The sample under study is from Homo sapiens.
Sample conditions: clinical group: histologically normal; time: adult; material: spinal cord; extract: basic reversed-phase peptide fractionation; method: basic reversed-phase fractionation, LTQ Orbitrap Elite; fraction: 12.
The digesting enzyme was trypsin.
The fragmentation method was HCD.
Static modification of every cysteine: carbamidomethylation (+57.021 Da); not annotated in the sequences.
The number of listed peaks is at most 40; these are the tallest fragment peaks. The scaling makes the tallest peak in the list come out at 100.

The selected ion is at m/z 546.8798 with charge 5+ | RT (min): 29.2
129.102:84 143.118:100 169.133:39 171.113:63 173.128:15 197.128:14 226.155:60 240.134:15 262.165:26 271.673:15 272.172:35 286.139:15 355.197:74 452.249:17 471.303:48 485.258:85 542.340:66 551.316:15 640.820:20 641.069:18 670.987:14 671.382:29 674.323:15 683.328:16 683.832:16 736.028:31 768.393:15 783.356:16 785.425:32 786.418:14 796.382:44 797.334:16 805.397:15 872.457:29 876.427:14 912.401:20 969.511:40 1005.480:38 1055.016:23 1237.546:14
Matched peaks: y2 272.172; y4 471.303; y5 542.340; y5^2 271.673; y6 671.382; y7 785.425; y8 872.457; y9 969.511; y9^2 485.258; y18^2 1005.480; y19^2 1055.016; y20^3 736.028; b2 171.113; b14^2 768.393; a2 143.118; internal PV-CO 169.133; internal PV 197.128; internal PK 226.155; internal PKE 355.197; internal PKEP 452.249; internal PKEPV 551.316
Best hit: VAPKEPVEETDRPSPEPSNEAAKPR, 0.99
PTMs: none | Molecular formula: C116H188N34O42 | Theoretical neutral mass: 2729.3620 Da | Precursor error: +0.2 ppm | Matched intensity: 68% | Source protein: Opioid growth factor receptor-like protein 1 (OGFRL1, Q5TC84)